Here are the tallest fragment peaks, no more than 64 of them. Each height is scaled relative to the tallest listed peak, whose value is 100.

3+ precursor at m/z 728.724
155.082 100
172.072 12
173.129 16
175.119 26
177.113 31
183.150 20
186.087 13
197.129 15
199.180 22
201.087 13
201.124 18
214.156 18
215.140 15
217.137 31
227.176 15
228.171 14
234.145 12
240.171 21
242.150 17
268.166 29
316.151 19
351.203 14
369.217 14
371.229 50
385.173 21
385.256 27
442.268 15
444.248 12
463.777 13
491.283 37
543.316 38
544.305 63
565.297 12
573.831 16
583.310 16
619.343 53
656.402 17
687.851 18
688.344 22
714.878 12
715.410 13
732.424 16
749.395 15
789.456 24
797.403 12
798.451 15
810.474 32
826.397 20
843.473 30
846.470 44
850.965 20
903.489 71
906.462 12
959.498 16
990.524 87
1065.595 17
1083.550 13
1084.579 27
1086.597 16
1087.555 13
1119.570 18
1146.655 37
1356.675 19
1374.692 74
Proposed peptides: {"GPLTDVKVPSAESGGGLQSSAVK": 0.99}
Modifications: none; Chemical formula: C93H158N26O34; Theoretical neutral mass: 2183.1434 Da; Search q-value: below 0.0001; Protein's organism: Mus musculus
Fragment ions:
b2	155.08
y11	990.52
y15	1374.69
y10	903.49
y6	619.34
y9	846.47
y5	491.28
b8	810.47
b3	268.17
y8	789.46
int PSAE	385.17
a3	240.17
y18++	850.97
int TDV	316.15
y15-H2O	1356.68
y12	1119.57
int LQ-CO	214.16
y15++	687.85
int LQ	242.15
b11	1065.60
y7	732.42
b6	583.31
int LT	215.14
int DVKV	442.27
int VP	197.13
y2-H2O	228.17
b4	369.22
b4-H2O	351.20
int AE	201.09
int GGG	172.07
int TDVK	444.25
b6-H2O	565.30

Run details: The sample is from Mus musculus. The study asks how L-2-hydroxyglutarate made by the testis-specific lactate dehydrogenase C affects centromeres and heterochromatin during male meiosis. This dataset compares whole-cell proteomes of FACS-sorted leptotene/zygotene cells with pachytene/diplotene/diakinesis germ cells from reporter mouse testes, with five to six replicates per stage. The digesting enzyme was trypsin. Fragmentation: HCD; instrument: Q Exactive Plus.